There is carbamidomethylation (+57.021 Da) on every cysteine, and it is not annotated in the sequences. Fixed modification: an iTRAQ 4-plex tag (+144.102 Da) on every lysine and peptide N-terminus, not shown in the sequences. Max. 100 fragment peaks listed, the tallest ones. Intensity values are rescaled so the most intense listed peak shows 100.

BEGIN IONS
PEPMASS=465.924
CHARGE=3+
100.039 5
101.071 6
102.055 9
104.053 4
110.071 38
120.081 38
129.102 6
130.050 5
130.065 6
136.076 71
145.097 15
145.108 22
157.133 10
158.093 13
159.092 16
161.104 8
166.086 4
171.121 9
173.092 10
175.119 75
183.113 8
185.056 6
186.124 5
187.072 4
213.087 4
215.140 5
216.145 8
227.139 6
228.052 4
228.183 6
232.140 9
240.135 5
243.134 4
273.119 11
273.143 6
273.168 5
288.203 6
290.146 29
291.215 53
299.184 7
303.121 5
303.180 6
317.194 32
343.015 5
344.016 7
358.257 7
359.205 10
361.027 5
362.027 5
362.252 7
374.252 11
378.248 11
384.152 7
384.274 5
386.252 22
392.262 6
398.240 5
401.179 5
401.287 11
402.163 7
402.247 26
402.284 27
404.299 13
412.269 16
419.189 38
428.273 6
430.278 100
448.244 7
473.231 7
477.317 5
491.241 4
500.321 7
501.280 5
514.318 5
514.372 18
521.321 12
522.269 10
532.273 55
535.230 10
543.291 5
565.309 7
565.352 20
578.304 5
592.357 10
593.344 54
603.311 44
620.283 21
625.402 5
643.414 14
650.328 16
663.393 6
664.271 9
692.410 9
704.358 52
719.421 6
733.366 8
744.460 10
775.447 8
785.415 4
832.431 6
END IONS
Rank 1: ATLYVTAIEDR
Posterior probability: 0.99
PTMs: only the fixed ones; Intensity explained: 51%; Protein match: Protein arginine N-methyltransferase 1 (Prmt1, Q9JIF0); Precursor neutral mass: 1394.750 Da
Assigned peaks:
b3: 430.28
y1: 175.12
imm. Y: 136.08
y4: 532.27
b4: 593.34
y6: 704.36
y5: 603.31
y3: 419.19
b2: 317.19
y2: 290.15
a3: 402.28
intact tag: 145.11
b3-18: 412.27
int(TA-28): 145.10
y1-17: 158.09
y2-17: 273.12
int(TA): 173.09
b5: 692.41
imm. E: 102.06
b6-18: 775.45
b1: 216.15
b2-18: 299.18
y3-17: 402.16
int(TL): 215.14
y3-18: 401.18
y7-18: 785.42
int(IE): 243.13

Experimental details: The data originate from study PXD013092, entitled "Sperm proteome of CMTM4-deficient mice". Sample species: Mus musculus. The sample: material: sperm; itraq mix: Cmtm4 knockout and wild type. Proteolysis: trypsin. Recorded on Q Exactive.